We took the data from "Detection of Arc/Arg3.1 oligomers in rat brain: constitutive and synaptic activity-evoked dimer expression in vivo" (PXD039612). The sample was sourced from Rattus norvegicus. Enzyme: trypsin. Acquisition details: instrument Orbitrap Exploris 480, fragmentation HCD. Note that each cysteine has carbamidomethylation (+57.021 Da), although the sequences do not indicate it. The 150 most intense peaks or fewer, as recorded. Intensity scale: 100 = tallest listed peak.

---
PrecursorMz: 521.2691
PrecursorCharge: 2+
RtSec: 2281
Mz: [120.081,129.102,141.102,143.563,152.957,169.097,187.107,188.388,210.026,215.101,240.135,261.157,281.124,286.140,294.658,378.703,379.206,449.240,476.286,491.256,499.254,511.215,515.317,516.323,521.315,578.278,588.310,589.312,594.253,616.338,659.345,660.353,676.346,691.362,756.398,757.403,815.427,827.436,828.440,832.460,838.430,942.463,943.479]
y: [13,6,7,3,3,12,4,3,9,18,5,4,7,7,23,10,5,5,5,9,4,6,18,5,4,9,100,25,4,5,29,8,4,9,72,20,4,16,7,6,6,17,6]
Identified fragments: internal AP-CO (141.102), internal AP (169.097), a2+ (187.107), b2+ (215.101), internal APA (240.135), b3+ (286.140), y6++ (294.658), y8++ (378.703), y8++ isotope (379.206), y5+ (491.256), y6+ (588.310), y6+ isotope (589.312), y7+ (659.345), y7+ isotope (660.353), y8+ (756.398), y8+ isotope (757.403), y9+ (827.436), y9+ isotope (828.440), y10+ (942.463)
Likeliest peptide: VDAPAPSAASR [99%]
PTMs: none
Theoretical neutral mass: 1040.5251 Da
Precursor error: -1.4 ppm
Bond coverage: 6 of 10
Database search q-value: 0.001
Protein match: Synapsin-2 (Syn2, Q63537)
Protein's organism: Rattus norvegicus
Precursor neutral mass: 1040.524 Da
Termini: one end was not made by the enzyme